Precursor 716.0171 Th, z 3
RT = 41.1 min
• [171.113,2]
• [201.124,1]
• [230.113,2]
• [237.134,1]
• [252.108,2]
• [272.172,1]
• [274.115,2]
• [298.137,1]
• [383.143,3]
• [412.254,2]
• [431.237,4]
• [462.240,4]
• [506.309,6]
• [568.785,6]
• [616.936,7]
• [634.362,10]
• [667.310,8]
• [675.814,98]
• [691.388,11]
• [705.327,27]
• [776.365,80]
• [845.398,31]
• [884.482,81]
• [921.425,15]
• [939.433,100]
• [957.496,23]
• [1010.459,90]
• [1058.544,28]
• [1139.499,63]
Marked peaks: 462.24 y3 | 705.33 y5 | 776.37 y6 | 939.43 y7 | 1010.46 y8 | 1139.50 y9 | 237.13 b2 | 506.31 b5 | 634.36 b6 | 691.39 b7 | 568.79 b11 2+ | 921.43 y7-H2O | 675.81 y11-H2O 2+ | 431.24 b9-H2O 2+ | 230.11 TQ internal
Best candidate: HVGVLQGSTQEAYANETWR (confidence 0.99)
Modifications: none
Share of listed intensity explained: 73%
Bonds covered: 10 of 18
Precursor neutral mass: 2145.029 Da
Stretches of unproven order: H1-V2, G3-L5, S8-Q10, N15-E16, T17-R19

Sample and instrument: Protease for the digest: trypsin. Mass spectrometer: Q Exactive.